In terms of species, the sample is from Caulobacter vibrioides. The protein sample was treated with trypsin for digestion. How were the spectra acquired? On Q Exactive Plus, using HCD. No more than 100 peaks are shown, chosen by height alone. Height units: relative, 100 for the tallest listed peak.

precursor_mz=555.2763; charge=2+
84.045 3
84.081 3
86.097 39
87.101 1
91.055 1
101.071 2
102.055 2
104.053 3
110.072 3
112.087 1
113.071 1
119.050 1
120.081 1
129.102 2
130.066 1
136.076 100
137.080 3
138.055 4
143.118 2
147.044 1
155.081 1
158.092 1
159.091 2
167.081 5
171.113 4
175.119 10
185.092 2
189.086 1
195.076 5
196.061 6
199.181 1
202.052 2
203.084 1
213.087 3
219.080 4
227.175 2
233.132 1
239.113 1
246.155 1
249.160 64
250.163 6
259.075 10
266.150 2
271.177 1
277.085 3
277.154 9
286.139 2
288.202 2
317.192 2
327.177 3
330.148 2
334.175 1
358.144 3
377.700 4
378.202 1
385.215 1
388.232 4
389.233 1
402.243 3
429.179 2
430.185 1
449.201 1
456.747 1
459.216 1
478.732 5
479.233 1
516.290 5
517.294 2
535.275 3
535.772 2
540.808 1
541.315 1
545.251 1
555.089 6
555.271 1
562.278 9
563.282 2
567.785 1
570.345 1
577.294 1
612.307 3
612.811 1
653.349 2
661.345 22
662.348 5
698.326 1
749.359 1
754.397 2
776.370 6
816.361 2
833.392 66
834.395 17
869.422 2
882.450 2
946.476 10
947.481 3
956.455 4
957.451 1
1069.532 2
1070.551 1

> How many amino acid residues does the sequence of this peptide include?
Its length is 9 residues.

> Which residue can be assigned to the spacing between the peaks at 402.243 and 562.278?
That is a gap of 160.035, so it matches cysteine (C) with carbamidomethylation (residue mass 160.031).

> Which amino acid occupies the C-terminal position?
The residue is arginine (R).

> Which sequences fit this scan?
YLGDVC(cam)NIR
Certainty: confident
Close rivals: none

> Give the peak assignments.
175.119 y(1); 288.202 y(2); 402.243 y(3); 562.278 y(4); 661.345 y(5); 776.370 y(6); 833.392 y(7); 946.476 y(8); 277.154 b(2); 334.175 b(3); 449.201 b(4); 158.092 y(1)-NH3; 271.177 y(2)-NH3; 385.215 y(3)-NH3; 545.251 y(4)-NH3; 816.361 y(7)-NH3; 249.160 a(2); 555.271 parent(2+); 143.118 int LG-CO; 171.113 int LG; 286.139 int LGD; 86.097 Imm-L/I; 112.087 Imm-R-NH3; 136.076 Imm-Y; 87.101 Imm-L/I+i; 137.080 Imm-Y+i; 250.163 a(2)+i; 563.282 y(4)+i; 662.348 y(5)+i; 834.395 y(7)+i; 947.481 y(8)+i
Further peaks fit a co-eluting peptide: EM(ox)VAM(ox)LSDTHQAAAR/3 at m/z 554.92, with 246.155 y(2); 277.085 b(2); 317.192 y(3); 388.232 y(4); 516.290 y(5); 653.349 y(6); 754.397 y(7); 869.422 y(8); 956.455 y(9); 1069.532 y(10)